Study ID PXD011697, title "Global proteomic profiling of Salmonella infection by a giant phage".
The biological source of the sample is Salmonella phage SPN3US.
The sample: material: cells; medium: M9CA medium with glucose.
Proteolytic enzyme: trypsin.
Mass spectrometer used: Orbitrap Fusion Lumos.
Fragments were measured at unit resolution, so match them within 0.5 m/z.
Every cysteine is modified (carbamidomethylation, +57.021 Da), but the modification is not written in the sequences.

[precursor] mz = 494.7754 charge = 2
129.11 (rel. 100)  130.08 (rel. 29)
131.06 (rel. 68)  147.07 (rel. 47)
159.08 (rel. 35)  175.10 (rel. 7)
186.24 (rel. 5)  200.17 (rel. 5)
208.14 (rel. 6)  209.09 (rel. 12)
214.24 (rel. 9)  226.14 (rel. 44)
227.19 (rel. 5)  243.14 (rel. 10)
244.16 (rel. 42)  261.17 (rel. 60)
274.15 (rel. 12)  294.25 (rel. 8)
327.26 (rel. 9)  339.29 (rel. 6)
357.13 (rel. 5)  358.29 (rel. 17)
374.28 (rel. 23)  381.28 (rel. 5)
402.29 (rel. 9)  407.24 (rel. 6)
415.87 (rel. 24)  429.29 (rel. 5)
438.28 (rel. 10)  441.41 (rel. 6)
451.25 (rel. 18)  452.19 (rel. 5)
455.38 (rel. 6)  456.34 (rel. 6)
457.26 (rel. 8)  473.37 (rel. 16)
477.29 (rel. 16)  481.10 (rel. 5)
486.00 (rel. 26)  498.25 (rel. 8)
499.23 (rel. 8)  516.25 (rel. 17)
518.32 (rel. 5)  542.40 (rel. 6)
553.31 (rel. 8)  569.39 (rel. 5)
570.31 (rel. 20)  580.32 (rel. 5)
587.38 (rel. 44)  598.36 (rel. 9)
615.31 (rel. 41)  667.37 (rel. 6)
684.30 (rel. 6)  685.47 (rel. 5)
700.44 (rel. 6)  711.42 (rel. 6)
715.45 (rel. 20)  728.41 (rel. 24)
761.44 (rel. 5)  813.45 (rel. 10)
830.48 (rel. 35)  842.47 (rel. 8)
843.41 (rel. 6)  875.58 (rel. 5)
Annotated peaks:
129.11: y1-H2O
131.06: a2
147.07: y1
159.08: b2
243.14: y2-H2O
244.16: y2-NH3
261.17: y2
274.15: b3
294.25: y5++
357.13: y3-NH3
358.29: y6++
374.28: y3
402.29: b4
415.87: y7++
451.25: y8++
473.37: y4
486.00: precursor-H2O++
498.25: b5-H2O
516.25: b5
569.39: y5-H2O
570.31: y5-NH3
587.38: y5
598.36: b6-NH3
615.31: b6
700.44: a7
711.42: b7-NH3
715.45: y6
728.41: b7
813.45: y7-NH3
830.48: y7
842.47: b8
Peptide call: SADKNVLNK
Reliability: 0.99
Elemental formula: C41H73N13O15
Precursor error: +1.4 ppm
Explained intensity: 73%
From protein: DNA-directed RNA polymerase (SPN3US_0034, G5DEC7)
Measured neutral mass: 987.536 Da